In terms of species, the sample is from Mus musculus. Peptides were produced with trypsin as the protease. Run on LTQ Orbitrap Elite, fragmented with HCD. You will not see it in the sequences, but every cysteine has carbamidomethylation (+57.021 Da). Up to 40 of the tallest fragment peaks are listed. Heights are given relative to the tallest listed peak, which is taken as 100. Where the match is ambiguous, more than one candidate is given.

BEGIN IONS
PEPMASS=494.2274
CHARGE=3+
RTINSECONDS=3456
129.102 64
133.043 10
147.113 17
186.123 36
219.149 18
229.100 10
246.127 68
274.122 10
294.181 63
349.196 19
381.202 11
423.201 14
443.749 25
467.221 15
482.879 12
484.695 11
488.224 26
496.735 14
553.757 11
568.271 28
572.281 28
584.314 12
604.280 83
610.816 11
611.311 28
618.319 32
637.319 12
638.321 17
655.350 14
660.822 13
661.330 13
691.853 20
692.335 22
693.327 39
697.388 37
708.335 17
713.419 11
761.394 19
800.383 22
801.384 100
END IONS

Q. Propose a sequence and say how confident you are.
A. CLTNFHGM[Oxidation]DLTR [firm, 98%]

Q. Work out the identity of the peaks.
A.
m/z 133.043: a1
m/z 186.123: y3-H2O 2+
m/z 246.127: a2
m/z 274.122: b2
m/z 423.201: y7 2+
m/z 488.224: prec-H2O 3+
m/z 496.735: y8 2+
m/z 553.757: y9 2+
m/z 572.281: y10-CH4SO 2+
m/z 604.280: y10 2+
m/z 660.822: y11 2+
m/z 708.335: y6

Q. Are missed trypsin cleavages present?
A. Count: 0.

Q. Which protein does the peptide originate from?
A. Small ribosomal subunit protein eS1 (Rps3a, P97351), residues 96 to 107; it is shared, with other genes numbering 1.